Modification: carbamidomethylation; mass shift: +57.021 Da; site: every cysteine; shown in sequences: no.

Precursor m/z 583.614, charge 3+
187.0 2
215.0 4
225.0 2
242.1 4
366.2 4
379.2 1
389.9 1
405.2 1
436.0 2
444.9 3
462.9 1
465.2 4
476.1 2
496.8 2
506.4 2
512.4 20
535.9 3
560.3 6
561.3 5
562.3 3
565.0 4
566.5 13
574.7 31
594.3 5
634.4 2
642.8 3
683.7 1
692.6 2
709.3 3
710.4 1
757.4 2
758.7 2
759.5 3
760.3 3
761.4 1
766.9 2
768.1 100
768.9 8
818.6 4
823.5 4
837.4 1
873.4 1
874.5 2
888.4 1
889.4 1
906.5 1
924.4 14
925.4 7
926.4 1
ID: ITPAHDQNDYEVGQR(+6)
How sure: confident
Could also be: none found
Modifications: a heavy SILAC label on R15; Elemental formula: C67[13C]6H111N23O27; Matched intensity: 51%; Bond coverage: 6 of 14; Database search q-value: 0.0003; Protein: Valine--tRNA ligase (VARS1, P26640); Observed mass: 1747.820 Da; Order not shown by the fragments: P3-D9, G13-R15
Labelled peaks:
a2	187.0
b2	215.0
y3	366.2
y4	465.2
y13+++	512.4
y5	594.3
b11++	642.8
b12++	692.6
y6	757.4
y13++	768.1
y14++	818.6

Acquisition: The material is from Homo sapiens. Recorded for this sample: strain: Flp-In T-REx 293; material: cells; time: 3 h induction. Proteolysis: trypsin. Instrument used: LTQ Orbitrap Elite. Fragment masses are of low resolution, good to about 0.5 m/z.